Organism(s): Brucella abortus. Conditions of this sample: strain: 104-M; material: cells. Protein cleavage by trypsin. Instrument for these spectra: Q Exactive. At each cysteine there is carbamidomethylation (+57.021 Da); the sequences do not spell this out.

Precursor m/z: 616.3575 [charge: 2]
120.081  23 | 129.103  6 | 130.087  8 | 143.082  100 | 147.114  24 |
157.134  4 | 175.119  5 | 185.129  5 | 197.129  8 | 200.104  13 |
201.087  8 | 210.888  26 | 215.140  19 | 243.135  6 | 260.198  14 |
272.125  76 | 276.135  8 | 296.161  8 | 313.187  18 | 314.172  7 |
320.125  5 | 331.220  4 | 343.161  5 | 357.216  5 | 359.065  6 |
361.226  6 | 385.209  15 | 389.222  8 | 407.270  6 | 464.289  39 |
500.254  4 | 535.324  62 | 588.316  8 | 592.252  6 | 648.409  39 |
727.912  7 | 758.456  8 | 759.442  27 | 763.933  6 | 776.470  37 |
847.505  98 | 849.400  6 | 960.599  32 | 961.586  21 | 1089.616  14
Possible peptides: {"AAELAQIAGFIK": 0.99}
Calculated mass: 1230.6972 Da | Precursor error: +2.6 ppm | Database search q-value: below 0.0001 | From protein: ABC transporter, ATP-binding/permease protein (BruAb1_0464, Q57ES5) | Protein positions: 472-483 | Measured neutral mass: 1230.700 Da | Order not fixed by the main ion series: none
Peak labels: 120.081 [imm. F] | 129.103 [y_1-H2O] | 130.087 [y_1-NH3] | 143.082 [b_2] | 147.114 [y_1] | 157.134 [LA-CO internal] | 185.129 [LA internal] | 200.104 [AQ internal] | 201.087 [AE internal] | 215.140 [EL-CO internal] | 243.135 [EL internal] | 260.198 [y_2] | 272.125 [b_3] | 276.135 [AGF internal] | 296.161 [AEL-H2O internal] | 313.187 [LAQ internal] | 314.172 [AEL internal] | 357.216 [a_4] | 385.209 [b_4] | 389.222 [IAGF internal] | 407.270 [y_3] | 464.289 [y_4] | 535.324 [y_5] | 648.409 [y_6] | 759.442 [y_7-NH3] | 776.470 [y_7] | 847.505 [y_8] | 960.599 [y_9]